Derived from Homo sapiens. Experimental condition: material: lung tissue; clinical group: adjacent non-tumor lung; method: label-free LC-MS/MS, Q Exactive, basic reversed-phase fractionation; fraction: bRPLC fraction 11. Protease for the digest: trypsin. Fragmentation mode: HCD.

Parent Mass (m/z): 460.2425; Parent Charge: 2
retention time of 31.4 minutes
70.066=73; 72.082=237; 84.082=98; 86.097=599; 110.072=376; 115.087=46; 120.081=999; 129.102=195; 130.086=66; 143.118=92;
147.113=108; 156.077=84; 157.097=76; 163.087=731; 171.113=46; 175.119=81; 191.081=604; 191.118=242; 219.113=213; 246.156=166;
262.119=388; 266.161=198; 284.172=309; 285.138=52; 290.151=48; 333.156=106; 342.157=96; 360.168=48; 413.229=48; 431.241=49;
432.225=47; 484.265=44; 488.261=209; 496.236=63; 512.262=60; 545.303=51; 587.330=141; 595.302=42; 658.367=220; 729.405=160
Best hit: (carb)-FAAVGFHK
Probability: 99%
PTMs: carbamylation on the N-terminus | Elemental formula: C44H62N12O10 | Precursor mass error: -0.8 ppm | Bonds covered: 7 of 7 | Source protein: Estradiol 17-beta-dehydrogenase 11 (HSD17B11, Q8NBQ5) | Position in protein: 190-197 | Taxon: Homo sapiens
Fragment assignments:
* 72.082 = immonium V
* 84.082 = immonium K-NH3
* 110.072 = immonium H
* 120.081 = immonium F
* 129.102 = y1-H2O
* 130.086 = y1-NH3
* 143.118 = internal-AV-CO
* 147.113 = y1
* 157.097 = internal-VG
* 163.087 = a1
* 171.113 = internal-AV
* 191.081 = b1
* 262.119 = b2
* 266.161 = y2-H2O
* 284.172 = y2
* 333.156 = b3
* 342.157 = internal-GFH
* 413.229 = y3-H2O
* 431.241 = y3
* 432.225 = b4
* 488.261 = y4
* 587.330 = y5
* 658.367 = y6
* 729.405 = y7